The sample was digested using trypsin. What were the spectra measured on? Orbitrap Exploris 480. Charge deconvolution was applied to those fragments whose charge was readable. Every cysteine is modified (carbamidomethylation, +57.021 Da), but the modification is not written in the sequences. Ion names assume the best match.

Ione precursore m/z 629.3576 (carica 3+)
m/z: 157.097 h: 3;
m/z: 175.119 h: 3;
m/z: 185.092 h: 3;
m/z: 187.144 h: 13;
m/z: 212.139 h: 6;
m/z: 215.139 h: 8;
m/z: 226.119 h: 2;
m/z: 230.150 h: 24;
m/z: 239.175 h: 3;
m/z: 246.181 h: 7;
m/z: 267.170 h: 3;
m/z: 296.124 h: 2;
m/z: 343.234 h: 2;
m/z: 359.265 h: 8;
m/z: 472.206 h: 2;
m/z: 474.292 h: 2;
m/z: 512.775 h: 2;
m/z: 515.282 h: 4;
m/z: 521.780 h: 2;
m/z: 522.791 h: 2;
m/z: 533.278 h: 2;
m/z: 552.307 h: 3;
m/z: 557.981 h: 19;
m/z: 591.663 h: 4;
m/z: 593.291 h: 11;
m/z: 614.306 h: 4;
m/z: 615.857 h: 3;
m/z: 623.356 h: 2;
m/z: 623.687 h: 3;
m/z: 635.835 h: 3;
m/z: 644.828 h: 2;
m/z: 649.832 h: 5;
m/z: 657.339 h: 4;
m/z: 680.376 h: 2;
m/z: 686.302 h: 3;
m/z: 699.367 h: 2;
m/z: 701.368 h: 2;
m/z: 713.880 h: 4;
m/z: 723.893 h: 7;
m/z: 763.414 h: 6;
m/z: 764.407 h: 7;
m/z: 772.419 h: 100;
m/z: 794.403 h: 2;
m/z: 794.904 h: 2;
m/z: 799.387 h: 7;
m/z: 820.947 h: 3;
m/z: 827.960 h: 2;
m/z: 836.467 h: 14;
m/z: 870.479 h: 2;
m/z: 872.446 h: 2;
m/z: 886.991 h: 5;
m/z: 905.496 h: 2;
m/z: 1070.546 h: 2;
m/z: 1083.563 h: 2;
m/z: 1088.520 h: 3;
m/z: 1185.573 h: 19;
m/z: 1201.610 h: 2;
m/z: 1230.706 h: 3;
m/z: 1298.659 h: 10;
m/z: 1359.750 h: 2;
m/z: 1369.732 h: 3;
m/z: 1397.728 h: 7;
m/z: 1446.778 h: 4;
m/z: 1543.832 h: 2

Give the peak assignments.
157.097 -> internal PS-CO, 185.092 -> internal PS, 187.144 -> a2, 212.139 -> internal TK-H2O, 215.139 -> b2, 230.150 -> internal TK, 246.181 -> y2, 343.234 -> b3, 359.265 -> y3, 472.206 -> internal PSEGT, 474.292 -> y4, 515.282 -> y14+++, 557.981 -> y15+++, 591.663 -> y16+++, 615.857 -> y11++, 623.356 -> precursor-H2O+++, 623.687 -> precursor-NH3+++, 680.376 -> y12++, 723.893 -> y13++, 763.414 -> y14-H2O++, 764.407 -> b14++, 772.419 -> y14++, 820.947 -> b15++, 827.960 -> y15-NH3++, 836.467 -> y15++, 870.479 -> b16++, 886.991 -> y16++, 1230.706 -> y11, 1359.750 -> y12, 1446.778 -> y13, 1543.832 -> y14

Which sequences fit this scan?
ITKPSEGTTLRVEDLVK (very high)